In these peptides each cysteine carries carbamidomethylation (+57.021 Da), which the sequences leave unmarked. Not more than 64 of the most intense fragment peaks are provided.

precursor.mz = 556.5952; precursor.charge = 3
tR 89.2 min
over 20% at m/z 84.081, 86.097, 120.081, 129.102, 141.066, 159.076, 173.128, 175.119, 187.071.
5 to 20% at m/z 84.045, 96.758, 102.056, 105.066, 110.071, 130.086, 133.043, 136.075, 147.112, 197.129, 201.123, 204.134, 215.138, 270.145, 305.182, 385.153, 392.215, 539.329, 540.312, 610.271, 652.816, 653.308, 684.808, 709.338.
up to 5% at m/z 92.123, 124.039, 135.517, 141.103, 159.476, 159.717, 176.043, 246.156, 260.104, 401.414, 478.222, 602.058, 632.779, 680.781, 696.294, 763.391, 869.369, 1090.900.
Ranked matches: {"GELSNTGHSFM(ox)VSTGK": "90%"}
Modified residues: oxidation on M11; Chemical formula: C69H110N20O26S; Calculated monoisotopic mass: 1666.7621 Da; Precursor error: +1.0 ppm; Bond coverage: 6 of 15; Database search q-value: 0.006; Protein match: Carbonic anhydrase (TRIADDRAFT_63940, B3RXW0); Residues the ladder does not order: G1-E2, S4-V12
Matched peaks: 86.097 -> imm(L/I); 129.102 -> y1-H2O; 159.076 -> a2; 187.071 -> b2; 173.128 -> internal-LS-CO; 84.081 -> imm(K-NH3); 120.081 -> imm(F); 147.112 -> y1; 84.045 -> imm(E-H2O); 204.134 -> y2; 110.071 -> imm(H); 102.056 -> imm(E); 201.123 -> internal-LS; 684.808 -> y13++; 130.086 -> y1-NH3; 305.182 -> y3; 392.215 -> y4; 652.816 -> y13-CH4SO++; 632.779 -> y12-NH3++

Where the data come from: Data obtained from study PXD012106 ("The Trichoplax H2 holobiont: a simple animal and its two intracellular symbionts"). Derived from Trichoplax sp. H2. The sample: material: whole animals. Proteolysis was carried out with trypsin. Note that the data were acquired on Q Exactive with HCD fragmentation.